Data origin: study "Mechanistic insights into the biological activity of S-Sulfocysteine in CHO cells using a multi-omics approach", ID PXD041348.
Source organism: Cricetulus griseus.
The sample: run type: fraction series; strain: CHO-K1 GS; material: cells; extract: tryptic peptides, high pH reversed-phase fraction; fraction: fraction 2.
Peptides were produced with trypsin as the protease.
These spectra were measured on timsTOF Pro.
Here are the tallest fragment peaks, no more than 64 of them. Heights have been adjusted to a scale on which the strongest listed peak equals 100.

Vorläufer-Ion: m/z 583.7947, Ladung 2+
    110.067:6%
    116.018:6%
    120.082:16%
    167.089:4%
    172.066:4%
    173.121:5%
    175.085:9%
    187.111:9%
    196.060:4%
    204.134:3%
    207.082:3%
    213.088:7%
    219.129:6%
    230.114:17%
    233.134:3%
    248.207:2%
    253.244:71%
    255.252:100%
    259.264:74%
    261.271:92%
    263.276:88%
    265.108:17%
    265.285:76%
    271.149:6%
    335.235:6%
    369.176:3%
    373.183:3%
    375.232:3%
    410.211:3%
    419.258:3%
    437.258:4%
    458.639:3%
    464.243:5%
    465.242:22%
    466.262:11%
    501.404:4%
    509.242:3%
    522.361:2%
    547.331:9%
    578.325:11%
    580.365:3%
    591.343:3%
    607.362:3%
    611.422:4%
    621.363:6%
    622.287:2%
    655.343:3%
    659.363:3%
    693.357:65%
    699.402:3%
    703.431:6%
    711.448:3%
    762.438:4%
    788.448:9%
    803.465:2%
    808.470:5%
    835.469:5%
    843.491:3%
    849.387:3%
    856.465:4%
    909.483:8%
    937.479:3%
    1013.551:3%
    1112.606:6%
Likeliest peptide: (tmtpro)-C(cam)LDPFPN
Est. probability: 0.75
Other possibilities: something unlisted - 0.25
Precursor neutral mass: 1165.575 Da
Annotated peaks: y2 230.114 | b1 465.242 | b2 578.325 | b3 693.357 | b5 937.479 | y2-NH3 213.088 | a5 909.483 | Imm-F 120.082